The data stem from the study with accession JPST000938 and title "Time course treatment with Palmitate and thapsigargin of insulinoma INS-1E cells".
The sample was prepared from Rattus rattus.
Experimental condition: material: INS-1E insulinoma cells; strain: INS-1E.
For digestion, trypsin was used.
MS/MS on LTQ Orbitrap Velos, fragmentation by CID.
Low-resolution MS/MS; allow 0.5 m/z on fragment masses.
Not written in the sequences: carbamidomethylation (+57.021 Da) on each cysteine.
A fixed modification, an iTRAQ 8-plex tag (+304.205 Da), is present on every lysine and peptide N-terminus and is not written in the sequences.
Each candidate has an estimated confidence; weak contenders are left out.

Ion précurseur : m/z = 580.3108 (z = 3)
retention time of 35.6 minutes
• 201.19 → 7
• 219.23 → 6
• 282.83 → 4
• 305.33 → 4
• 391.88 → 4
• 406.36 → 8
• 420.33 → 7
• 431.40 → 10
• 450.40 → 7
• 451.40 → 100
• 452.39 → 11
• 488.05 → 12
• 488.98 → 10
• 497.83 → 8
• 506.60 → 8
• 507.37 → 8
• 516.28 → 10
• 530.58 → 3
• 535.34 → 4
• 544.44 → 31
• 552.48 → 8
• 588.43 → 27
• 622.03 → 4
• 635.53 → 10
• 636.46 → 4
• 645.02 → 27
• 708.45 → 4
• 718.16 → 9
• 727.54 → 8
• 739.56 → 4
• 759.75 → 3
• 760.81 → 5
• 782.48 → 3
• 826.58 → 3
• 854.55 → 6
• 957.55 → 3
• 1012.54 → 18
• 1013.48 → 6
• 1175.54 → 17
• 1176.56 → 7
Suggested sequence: TTQM(ox)DDYLK
Posterior probability: 99%
Competing matches: none
Mods: oxidation on M4
Share of listed intensity explained: 62%
Protein: Villin-1 (Vil1, A6JVU7)
Residues: 82-90
Measured neutral mass: 1737.911 Da
Peak annotations:
• 201.19 → 7 [n/a]
• 219.23 → 6 [n/a]
• 282.83 → 4 [y2²⁺]
• 305.33 → 4 [n/a]
• 391.88 → 4 [b4²⁺]
• 406.36 → 8 [b1]
• 420.33 → 7 [n/a]
• 431.40 → 10 [n/a]
• 450.40 → 7 [n/a]
• 451.40 → 100 [y1]
• 452.39 → 11 [y1 13C]
• 488.05 → 12 [n/a]
• 488.98 → 10 [n/a]
• 497.83 → 8 [b6-H2O²⁺]
• 506.60 → 8 [n/a]
• 507.37 → 8 [b2]
• 516.28 → 10 [n/a]
• 530.58 → 3 [n/a]
• 535.34 → 4 [n/a]
• 544.44 → 31 [n/a]
• 552.48 → 8 [n/a]
• 588.43 → 27 [b7²⁺]
• 622.03 → 4 [n/a]
• 635.53 → 10 [b3]
• 636.46 → 4 [b3 13C]
• 645.02 → 27 [b8²⁺]
• 708.45 → 4 [n/a]
• 718.16 → 9 [n/a]
• 727.54 → 8 [y3]
• 739.56 → 4 [n/a]
• 759.75 → 3 [n/a]
• 760.81 → 5 [n/a]
• 782.48 → 3 [b4]
• 826.58 → 3 [n/a]
• 854.55 → 6 [n/a]
• 957.55 → 3 [y5]
• 1012.54 → 18 [b6]
• 1013.48 → 6 [b6 13C]
• 1175.54 → 17 [b7]
• 1176.56 → 7 [b7 13C]